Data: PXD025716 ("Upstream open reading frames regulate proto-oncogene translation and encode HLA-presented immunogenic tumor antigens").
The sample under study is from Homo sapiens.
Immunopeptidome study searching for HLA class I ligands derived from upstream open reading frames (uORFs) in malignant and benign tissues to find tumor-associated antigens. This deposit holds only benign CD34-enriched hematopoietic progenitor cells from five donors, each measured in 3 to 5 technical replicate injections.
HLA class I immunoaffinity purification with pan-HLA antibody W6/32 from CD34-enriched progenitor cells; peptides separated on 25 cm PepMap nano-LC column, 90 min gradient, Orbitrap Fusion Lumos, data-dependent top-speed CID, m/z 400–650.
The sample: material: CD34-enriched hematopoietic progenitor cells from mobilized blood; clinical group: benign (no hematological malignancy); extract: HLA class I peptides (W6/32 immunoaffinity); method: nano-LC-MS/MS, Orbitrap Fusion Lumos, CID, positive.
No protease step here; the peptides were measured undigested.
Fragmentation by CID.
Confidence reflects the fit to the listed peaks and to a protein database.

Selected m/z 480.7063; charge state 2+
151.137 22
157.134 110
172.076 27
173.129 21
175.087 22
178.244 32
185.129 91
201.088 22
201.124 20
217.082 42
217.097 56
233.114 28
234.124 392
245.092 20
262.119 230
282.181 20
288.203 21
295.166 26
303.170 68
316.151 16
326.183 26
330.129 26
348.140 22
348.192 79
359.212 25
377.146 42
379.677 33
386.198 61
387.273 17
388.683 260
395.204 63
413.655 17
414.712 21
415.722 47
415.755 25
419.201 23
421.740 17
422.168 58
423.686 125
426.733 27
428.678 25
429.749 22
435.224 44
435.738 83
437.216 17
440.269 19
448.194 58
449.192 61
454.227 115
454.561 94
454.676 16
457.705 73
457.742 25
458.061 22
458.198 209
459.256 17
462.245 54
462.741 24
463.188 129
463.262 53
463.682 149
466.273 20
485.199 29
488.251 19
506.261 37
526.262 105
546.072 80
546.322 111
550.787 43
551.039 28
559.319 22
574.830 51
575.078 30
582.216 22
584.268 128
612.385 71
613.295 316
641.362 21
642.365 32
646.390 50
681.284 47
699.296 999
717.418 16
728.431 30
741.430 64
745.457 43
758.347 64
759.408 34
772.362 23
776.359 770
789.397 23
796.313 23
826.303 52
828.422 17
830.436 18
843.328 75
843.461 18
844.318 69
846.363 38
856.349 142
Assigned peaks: 233.11 [y2+ +DV], 348.14 [y3+ +D], 485.20 [y4+ +H], 584.27 [y5+ +V], 699.30 [y6+ +D], 846.36 [y7+ +F], 423.69 [y7++], 262.12 [b2+ +NF], 377.15 [b3+ +D], 843.33 [b7+], 422.17 [b7++], 330.13 [y3-H2O+], 681.28 [y6-H2O+], 245.09 [b2-NH3+], 826.30 [b7-NH3+], 413.66 [b7-NH3++], 234.12 [a2+]
Proposed peptide: NFDVHDDV, very strong, 99%
Mods: none; Formula: C41H57N11O16; Calculated monoisotopic mass: 959.3985 Da; Error: -0.4 ppm; Protein match: Protein FAM50A (FAM50A, Q14320); Taxon: Homo sapiens; Residues whose order the peaks leave open: none